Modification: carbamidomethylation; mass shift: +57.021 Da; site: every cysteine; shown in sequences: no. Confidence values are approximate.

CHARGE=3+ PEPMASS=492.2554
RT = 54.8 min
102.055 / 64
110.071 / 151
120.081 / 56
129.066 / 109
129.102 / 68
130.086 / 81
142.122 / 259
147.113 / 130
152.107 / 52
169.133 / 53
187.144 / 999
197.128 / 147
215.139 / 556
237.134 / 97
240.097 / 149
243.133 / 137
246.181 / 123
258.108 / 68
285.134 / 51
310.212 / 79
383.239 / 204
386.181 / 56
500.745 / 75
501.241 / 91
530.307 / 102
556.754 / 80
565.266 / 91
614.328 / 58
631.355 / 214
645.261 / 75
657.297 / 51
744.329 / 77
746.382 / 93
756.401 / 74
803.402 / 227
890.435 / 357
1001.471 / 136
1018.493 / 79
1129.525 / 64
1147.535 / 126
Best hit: ITIEQSGDTFHVK
Assignment confidence: 99%
Modified residues: none
Elemental formula: C65H103N17O22
Calculated mass: 1473.7464 Da
Error: -1.3 ppm
Protein match: Cellular retinoic acid-binding protein 1 (IGFBP, W8FWJ4)
Position in protein: 39-51
Measured neutral mass: 1473.744 Da
Peak identities:
y1 147.11
y2 246.18
y3 383.24
y4 530.31
y5 631.36
y6 746.38
y7 803.40
y8 890.44
y9 1018.49
y10 1147.54
b2 215.14
y1-H2O 129.10
y1-NH3 130.09
y5-NH3 614.33
y9-NH3 1001.47
y9-H2O 2+ 500.75
y9-NH3 2+ 501.24
y10-H2O 1129.53
y10-H2O 2+ 565.27
b2-H2O 197.13
b3-H2O 310.21
a2 187.14
int(HV) 237.13
int(EQ-H2O) 240.10
int(IE) 243.13
int(EQ) 258.11
int(FH) 285.13
int(TFH) 386.18
immonium E 102.06
immonium H 110.07
immonium F 120.08

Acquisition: Taxonomy: Dicentrarchus labrax. The peptides come from proteins digested with trypsin. Measurements were performed with Q Exactive as the instrument.